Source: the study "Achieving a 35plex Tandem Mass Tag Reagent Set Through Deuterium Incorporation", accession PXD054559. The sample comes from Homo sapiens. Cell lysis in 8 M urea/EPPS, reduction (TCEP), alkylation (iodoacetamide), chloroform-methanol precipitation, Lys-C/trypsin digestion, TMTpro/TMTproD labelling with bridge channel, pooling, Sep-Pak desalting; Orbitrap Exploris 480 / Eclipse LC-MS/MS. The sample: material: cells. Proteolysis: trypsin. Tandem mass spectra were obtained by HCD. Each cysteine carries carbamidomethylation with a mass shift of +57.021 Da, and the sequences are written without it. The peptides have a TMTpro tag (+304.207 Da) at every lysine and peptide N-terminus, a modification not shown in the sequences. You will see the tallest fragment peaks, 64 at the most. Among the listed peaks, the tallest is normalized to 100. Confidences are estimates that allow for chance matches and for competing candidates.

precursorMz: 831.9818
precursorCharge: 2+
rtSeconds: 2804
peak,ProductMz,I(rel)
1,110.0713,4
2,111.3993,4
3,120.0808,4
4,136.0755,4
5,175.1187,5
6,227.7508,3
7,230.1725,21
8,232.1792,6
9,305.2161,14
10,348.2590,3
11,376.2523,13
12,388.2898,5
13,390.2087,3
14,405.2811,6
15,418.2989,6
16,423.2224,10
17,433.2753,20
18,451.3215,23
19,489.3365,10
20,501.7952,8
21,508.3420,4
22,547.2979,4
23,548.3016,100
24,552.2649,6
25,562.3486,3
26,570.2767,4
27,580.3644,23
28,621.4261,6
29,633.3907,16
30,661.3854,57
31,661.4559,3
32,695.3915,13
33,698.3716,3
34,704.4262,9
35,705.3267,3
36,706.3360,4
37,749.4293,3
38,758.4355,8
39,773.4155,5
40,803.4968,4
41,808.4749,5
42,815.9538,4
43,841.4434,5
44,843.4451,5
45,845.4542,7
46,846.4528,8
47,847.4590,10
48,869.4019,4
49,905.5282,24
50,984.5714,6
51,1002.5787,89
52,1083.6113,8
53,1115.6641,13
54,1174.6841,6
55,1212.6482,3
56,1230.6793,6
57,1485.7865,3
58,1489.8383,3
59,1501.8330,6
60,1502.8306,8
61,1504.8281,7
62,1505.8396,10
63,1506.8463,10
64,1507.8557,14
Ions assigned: {"y1": 451.3215, "y2": 580.3644, "y3": 695.3915, "y4": 808.4749, "y5": 905.5282, "y6": 1002.5787, "y6++": 501.7952, "y7": 1115.6641, "b1": 433.2753, "b2": 548.3016, "b3": 661.3854, "b4": 758.4355, "b7": 1083.6113, "b8": 1212.6482, "y2-H2O": 562.3486, "y6-H2O": 984.5714, "a1": 405.2811, "a3": 633.3907, "internal DLPP": 423.2224, "internal PPLDE": 552.2649, "whole tag": 305.2161}
Suggested sequence: QDLPPLDEK, very high, 99%
Modifications: only the fixed ones
Error: +0.3 ppm
Matched intensity: 64%
Neutral mass: 1661.949 Da
Order taken from the database: none